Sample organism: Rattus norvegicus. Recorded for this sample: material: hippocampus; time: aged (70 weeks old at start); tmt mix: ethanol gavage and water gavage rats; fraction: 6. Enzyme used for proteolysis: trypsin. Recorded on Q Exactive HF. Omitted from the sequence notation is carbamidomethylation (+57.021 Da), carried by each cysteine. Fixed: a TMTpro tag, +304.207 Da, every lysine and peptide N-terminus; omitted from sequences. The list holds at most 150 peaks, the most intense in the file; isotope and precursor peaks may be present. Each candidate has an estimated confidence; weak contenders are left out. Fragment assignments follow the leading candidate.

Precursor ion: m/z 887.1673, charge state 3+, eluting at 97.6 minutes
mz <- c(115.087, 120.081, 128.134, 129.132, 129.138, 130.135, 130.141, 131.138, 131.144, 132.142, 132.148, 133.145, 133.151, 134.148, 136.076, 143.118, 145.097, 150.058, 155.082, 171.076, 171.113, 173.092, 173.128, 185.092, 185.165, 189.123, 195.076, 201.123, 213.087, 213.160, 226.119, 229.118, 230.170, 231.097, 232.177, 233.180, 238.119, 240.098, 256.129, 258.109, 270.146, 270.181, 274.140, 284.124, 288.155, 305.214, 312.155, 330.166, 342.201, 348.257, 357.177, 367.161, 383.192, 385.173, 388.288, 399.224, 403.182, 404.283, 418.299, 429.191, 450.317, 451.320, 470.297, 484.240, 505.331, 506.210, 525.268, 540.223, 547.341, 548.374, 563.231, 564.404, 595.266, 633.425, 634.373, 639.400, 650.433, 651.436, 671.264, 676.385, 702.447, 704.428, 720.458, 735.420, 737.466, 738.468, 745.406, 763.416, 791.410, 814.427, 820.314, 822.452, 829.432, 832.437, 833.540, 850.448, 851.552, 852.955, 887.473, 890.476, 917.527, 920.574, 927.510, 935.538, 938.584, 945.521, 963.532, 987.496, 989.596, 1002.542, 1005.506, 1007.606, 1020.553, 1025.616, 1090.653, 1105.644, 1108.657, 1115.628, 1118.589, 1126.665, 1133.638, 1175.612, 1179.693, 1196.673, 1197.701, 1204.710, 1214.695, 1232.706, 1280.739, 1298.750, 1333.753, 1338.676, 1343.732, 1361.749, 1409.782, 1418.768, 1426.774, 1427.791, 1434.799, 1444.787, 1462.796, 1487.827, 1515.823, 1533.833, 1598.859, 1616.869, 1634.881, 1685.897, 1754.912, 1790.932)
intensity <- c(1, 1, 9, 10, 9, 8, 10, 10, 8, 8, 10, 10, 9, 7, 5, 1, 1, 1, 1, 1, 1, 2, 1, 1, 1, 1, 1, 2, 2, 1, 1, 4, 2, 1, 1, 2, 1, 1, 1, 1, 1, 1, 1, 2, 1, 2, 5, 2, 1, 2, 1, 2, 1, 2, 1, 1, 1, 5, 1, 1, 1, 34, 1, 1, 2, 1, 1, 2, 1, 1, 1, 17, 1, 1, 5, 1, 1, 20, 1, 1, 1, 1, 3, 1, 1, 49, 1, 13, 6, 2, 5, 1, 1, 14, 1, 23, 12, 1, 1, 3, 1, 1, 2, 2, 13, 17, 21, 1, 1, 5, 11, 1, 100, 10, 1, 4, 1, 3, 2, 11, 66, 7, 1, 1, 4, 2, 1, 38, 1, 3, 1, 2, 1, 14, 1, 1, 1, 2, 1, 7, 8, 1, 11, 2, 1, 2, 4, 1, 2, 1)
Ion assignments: 451.320 = y1 +K, 564.404 = y2 +L, 651.436 = y3 +S, 738.468 = y4 +S, 851.552 = y5 +I, 938.584 = y6 +S, 1025.616 = y7 +S, 1126.665 = y8 +T, 1197.701 = y9 +A, 1298.750 = y10 +T, 1427.791 = y11 +E, 404.283 = b1 +V, 505.331 = b2 +T, 634.373 = b3 +E, 763.416 = b4 +E, 850.448 = b5 +S, 963.532 = b6 +L, 1020.553 = b7 +G, 1133.638 = b8 +L, 1232.706 = b9 +V, 1361.749 = b10 +E, 1462.796 = b11 +T, 1533.833 = b12 +A, 1634.881 = b13 +T, 633.425 = y3-H2O, 720.458 = y4-H2O, 833.540 = y5-H2O, 920.574 = y6-H2O, 1007.606 = y7-H2O, 1108.657 = y8-H2O, 1179.693 = y9-H2O, 1280.739 = y10-H2O, 1409.782 = y11-H2O, 745.406 = b4-H2O, 832.437 = b5-H2O, 945.521 = b6-H2O, 1002.542 = b7-H2O, 1115.628 = b8-H2O, 1214.695 = b9-H2O, 1343.732 = b10-H2O, 1444.787 = b11-H2O, 1515.823 = b12-H2O, 1616.869 = b13-H2O, 1790.932 = b15-H2O, 735.420 = a4, 822.452 = a5, 935.538 = a6, 1105.644 = a8, 1204.710 = a9, 1333.753 = a10, 1434.799 = a11, 143.118 = internal LG-CO, 145.097 = internal TA-CO, 155.082 = internal TA-H2O, 171.113 = internal LG, 173.092 = internal TA, 173.128 = internal SL-CO, 185.165 = internal LV-CO, 201.123 = internal SL, 213.087 = internal TE-H2O, 213.160 = internal LV, 229.118 = internal VE, 231.097 = internal TE, 256.129 = internal TAT-H2O, 270.146 = internal SSI-H2O, 270.181 = internal GLV, 274.140 = internal TAT, 288.155 = internal SSI, 312.155 = internal ESL-H2O, 330.166 = internal ESL, 342.201 = internal LVE, 399.224 = internal GLVE, 403.182 = internal ETAT, 305.214 = intact tag, 128.134 = tag reporter, 129.132 = tag reporter, 129.138 = tag reporter, 130.135 = tag reporter, 130.141 = tag reporter, 131.138 = tag reporter, 131.144 = tag reporter, 132.142 = tag reporter, 132.148 = tag reporter, 133.145 = tag reporter, 133.151 = tag reporter, 134.148 = tag reporter
Putative peptide: VTEESLGLVETATSSISSLK, probability 0.99
Calculated mass: 2658.4824 Da
Explained intensity: 87%
Species: Rattus norvegicus
Neutral mass: 2658.480 Da